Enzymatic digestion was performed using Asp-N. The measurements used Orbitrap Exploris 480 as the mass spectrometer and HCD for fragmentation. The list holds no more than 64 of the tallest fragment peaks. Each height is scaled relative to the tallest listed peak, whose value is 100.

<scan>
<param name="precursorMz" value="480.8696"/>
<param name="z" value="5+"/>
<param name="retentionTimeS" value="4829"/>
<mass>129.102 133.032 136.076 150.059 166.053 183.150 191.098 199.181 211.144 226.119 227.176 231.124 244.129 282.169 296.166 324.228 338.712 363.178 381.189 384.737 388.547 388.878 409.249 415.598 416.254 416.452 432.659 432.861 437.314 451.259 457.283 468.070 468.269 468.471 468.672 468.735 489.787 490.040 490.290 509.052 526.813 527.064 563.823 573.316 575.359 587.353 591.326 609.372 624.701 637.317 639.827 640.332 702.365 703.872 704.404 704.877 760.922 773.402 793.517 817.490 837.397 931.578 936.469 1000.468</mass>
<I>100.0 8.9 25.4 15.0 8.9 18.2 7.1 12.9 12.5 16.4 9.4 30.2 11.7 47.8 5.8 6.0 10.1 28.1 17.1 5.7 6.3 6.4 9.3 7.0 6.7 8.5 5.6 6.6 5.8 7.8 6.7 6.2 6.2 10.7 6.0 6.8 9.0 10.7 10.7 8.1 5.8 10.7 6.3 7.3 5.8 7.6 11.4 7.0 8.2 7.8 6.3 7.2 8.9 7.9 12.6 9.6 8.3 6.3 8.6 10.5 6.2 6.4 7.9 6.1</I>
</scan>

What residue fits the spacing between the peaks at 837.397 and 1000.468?
The spacing of 163.071 matches tyrosine (Y), whose residue mass is 163.063.

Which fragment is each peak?
y1 (150.06); y5 (637.32); y7 (837.40); y8 (1000.47); b2 (244.13); b3 (381.19); b3 2+ (191.10); b5 (591.33); b5 2+ (296.17); b6 (704.40); b7 (817.49); b7 2+ (409.25); b10 2+ (587.35); y6-CH4SO (702.37); y7-CH4SO (773.40); b2-H2O (226.12); b3-H2O (363.18); b5-H2O (573.32); b8-NH3 2+ (457.28); precursor-CH4SO 5+ (468.07); int PII (324.23); int PIII (437.31); imm(Y) (136.08); precursor-CH4SO 5+ M+1 (468.27); precursor-CH4SO 5+ M+2 (468.47); precursor-CH4SO 5+ M+3 (468.67)

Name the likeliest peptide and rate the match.
- DKHPIIILKDVKYAELRAM(ox)M (probable, 85%)
- DKHPIIILKDVKYAELRAMM(ox) (outside chance, 15%)

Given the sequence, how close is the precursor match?
That is an error of +2.0 ppm, since the calculated m/z is 480.8687.